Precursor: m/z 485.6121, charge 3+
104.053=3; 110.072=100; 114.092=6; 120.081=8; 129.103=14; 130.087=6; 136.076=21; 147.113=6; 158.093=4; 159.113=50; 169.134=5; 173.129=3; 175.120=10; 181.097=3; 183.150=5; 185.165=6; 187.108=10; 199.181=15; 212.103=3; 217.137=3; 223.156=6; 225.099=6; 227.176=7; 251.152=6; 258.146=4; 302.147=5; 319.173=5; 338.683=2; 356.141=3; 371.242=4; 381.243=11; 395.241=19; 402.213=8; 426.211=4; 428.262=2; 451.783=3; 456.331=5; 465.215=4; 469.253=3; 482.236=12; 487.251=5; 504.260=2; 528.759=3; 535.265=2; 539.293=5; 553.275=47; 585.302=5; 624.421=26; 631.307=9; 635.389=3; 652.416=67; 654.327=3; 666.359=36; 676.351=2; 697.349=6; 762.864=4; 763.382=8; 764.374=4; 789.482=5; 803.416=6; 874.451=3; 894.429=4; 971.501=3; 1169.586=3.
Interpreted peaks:
175.120 y1 +R
319.173 y3 +GS
482.236 y4 +Y
553.275 y5 +A
666.359 y6 +L
803.416 y7 +H
402.213 y7^2
874.451 y8 +A
971.501 y9 +P
371.242 b3 +RLT
652.416 b6 +IPA
789.482 b7 +H
395.241 b7^2
451.783 b8^2 +L
158.093 y1-NH3
302.147 y3-NH3
465.215 y4-NH3
535.265 y5-H2O
635.389 b6-NH3
624.421 a6
223.156 int(HL-CO)
251.152 int(HL)
110.072 imm(H)
136.076 imm(Y)
Top hit: RLTIPAHLAYGSR (confidence 0.99)
Calculated mass: 1453.8154 Da; Bonds covered: 9 of 12; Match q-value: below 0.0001; Source protein: FK506-binding protein 4 (FPR4, Q4INZ9); Protein's organism: Gibberella zeae; Measured neutral mass: 1453.814 Da; Stretches of unproven order: R1-T3, G11-S12

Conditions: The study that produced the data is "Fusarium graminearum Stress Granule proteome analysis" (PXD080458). The sample under study is from Fusarium graminearum. The sample: extract: stress granule-enriched fraction. Digestion: trypsin. The peptides were measured on Q Exactive.